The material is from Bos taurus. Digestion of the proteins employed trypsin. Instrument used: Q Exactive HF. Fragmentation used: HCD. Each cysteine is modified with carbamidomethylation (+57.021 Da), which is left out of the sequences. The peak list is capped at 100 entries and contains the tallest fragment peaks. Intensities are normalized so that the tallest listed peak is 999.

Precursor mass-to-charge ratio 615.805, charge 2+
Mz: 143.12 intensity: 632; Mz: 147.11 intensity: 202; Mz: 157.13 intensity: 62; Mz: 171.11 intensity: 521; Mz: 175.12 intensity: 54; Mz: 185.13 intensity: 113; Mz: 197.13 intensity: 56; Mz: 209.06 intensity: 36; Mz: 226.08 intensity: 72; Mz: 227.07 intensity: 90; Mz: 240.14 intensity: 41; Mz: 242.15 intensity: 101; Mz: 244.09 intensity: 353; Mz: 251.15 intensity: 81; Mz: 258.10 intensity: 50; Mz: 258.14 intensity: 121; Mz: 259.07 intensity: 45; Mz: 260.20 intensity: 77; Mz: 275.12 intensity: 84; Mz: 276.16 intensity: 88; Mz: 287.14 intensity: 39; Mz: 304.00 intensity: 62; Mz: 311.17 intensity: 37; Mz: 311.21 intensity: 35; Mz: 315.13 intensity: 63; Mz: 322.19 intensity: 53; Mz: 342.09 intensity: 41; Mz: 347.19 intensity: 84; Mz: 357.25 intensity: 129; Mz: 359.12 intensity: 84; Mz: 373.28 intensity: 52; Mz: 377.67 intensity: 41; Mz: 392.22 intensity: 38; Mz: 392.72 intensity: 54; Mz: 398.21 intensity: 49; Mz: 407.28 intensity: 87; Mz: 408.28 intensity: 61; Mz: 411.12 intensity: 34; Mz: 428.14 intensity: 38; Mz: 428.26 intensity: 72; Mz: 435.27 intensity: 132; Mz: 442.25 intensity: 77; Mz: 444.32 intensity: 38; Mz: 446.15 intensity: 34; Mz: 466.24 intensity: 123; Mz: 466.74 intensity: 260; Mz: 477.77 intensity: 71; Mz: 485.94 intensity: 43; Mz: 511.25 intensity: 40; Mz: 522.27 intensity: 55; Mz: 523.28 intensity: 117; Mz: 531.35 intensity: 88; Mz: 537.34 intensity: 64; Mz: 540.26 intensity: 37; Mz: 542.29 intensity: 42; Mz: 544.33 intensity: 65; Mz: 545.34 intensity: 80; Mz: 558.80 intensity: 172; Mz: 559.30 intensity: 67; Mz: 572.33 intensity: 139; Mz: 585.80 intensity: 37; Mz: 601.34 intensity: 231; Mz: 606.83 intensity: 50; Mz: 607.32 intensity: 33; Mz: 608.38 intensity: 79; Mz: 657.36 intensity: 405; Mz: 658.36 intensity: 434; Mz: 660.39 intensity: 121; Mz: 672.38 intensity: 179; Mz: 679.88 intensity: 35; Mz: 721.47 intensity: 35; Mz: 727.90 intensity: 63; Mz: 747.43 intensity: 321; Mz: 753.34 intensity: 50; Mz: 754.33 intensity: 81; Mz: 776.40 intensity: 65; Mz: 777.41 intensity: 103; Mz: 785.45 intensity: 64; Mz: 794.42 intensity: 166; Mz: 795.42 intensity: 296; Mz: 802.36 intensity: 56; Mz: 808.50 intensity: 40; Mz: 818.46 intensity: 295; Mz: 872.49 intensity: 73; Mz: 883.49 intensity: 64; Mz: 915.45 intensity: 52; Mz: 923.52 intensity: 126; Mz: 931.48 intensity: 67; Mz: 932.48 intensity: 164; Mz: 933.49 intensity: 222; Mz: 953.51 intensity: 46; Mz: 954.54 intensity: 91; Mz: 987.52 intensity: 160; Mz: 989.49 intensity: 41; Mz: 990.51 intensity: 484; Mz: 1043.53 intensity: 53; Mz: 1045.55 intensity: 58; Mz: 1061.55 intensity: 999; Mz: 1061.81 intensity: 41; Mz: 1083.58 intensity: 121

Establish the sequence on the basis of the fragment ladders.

The precursor at m/z 615.805, charge 2+, has a neutral mass of 1229.595 Da.

y series, read from the C-terminus, starting from water plus a proton (19.018):
y1 147.11: +128.09 = K
y2 260.20: +113.09 = L/I
y3 357.25: +97.05 = P
y5 601.34: +244.09 = a mass that would fit M(+15.99) + P
y6 672.38: +71.04 = A
y7 785.45: +113.07 = L/I
y8 872.49: +87.04 = S
y9 987.52: +115.03 = D
Subtracting the last y ion from MH+: 243.08 = a mass that would fit D + Q, or E + N, or G + W

Beginning at a proton (1.007), read the b ions from the N-terminus:
b2 244.09: +243.08 = a mass that would fit D + Q, or E + N, or G + W
b3 359.12: +115.03 = D
b4 446.15: +87.03 = S

Result: <243.08>DSLA<244.09>PLK, incomplete where a mass is shown. L is written for L/I.

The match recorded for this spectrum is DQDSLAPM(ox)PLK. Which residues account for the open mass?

DQ accounts for the 243.08 gap (calc. 243.086).
PM(ox) accounts for the 244.09 gap (calc. 244.088).
The whole peptide comes to 1229.596 Da, against 1229.595 measured.

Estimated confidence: almost certain
Annotated peaks: 147.11 (y1) | 260.20 (y2) | 357.25 (y3) | 601.34 (y5) | 672.38 (y6) | 785.45 (y7) | 872.49 (y8) | 987.52 (y9) | 244.09 (b2) | 359.12 (b3) | 446.15 (b4) | 537.34 (y5-CH4SO) | 608.38 (y6-CH4SO) | 808.50 (y8-CH4SO) | 923.52 (y9-CH4SO) | 226.08 (b2-H2O) | 227.07 (b2-NH3) | 342.09 (b3-NH3) | 428.14 (b4-H2O)
Probable co-eluting peptide: AVAGDASESALLK (2+, m/z 616.33): 171.11 (b2) | 242.15 (b3) | 373.28 (y3) | 444.32 (y4) | 531.35 (y5) | 660.39 (y6) | 747.43 (y7) | 818.46 (y8) | 933.49 (y9) | 990.51 (y10) | 1061.55 (y11)